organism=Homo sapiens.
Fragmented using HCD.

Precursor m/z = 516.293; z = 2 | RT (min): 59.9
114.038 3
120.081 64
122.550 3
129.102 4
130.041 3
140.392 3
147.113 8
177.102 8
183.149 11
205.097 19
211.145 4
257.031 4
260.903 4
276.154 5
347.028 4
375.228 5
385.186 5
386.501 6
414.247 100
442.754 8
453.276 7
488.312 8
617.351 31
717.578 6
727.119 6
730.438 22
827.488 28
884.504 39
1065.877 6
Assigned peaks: {"y1 +K": 147.113, "y2 +E": 276.154, "y3 +V": 375.228, "y4 +L": 488.312, "y5 +E": 617.351, "y6 +L": 730.438, "y7 +P": 827.488, "y7^2": 414.247, "y8 +G": 884.504, "y8^2": 442.754, "b2 +FG": 205.097, "y1-H2O": 129.102, "a2": 177.102, "int PL-CO": 183.149, "int PL": 211.145, "imm. F": 120.081}
Proposed peptides: {"FGPLELVEK": "99%"}
Mods: none; Chemical formula: C49H78N10O14; Share of listed intensity explained: 86%; Backbone bonds with an ion: 8 of 8; Neutral mass: 1030.571 Da; Order taken from the database: none